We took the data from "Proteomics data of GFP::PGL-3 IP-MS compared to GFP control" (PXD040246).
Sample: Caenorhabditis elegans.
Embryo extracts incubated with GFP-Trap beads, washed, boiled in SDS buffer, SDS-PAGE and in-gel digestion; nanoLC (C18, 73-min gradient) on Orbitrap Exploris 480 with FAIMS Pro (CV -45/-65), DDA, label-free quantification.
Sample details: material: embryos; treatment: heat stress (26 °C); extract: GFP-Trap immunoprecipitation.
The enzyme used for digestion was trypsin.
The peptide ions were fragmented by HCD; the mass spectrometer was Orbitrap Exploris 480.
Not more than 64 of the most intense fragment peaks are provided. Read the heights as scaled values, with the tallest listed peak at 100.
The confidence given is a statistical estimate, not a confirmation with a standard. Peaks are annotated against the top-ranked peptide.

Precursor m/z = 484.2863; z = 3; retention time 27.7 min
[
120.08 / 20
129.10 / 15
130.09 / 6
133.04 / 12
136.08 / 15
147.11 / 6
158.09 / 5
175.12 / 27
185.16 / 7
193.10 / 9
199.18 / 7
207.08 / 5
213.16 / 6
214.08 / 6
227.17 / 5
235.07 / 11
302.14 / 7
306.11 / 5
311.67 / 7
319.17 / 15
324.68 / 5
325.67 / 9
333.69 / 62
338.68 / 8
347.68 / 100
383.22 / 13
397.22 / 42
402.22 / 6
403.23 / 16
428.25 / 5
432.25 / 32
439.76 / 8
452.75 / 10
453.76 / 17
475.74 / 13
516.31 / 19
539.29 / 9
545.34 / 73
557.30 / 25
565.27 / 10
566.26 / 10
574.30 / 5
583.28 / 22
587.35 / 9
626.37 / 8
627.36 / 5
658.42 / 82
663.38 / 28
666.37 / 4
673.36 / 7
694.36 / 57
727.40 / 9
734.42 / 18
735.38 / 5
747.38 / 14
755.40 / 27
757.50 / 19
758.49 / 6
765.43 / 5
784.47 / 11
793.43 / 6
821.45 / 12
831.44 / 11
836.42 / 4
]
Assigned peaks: {"y1 +R": 175.12, "y3 +SG": 319.17, "y4 +I": 432.25, "y5 +L": 545.34, "y6 +I": 658.42, "y7 +V": 757.50, "b5": 557.30, "b6 +H": 694.36, "b6 2+": 347.68, "b7 +V": 793.43, "b7 2+": 397.22, "b8 2+ +I": 453.76, "y1-NH3": 158.09, "y3-NH3": 302.14, "b5-H2O": 539.29, "b6-H2O 2+": 338.68, "a6": 666.37, "int VI-CO": 185.16, "int IL-CO": 199.18, "int VI": 213.16, "int IL": 227.17}
Candidate: IRDATHVILISGR (0.99)
Mods: none
Chemical formula: C63H111N21O18
Calculated monoisotopic mass: 1449.8416 Da
Precursor error: -3.1 ppm
Intensity explained: 52%
Bond coverage: 7 of 12
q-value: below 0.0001
Protein match: PAX-interacting protein 1 (pis-1, Q9U370)
Species: Caenorhabditis elegans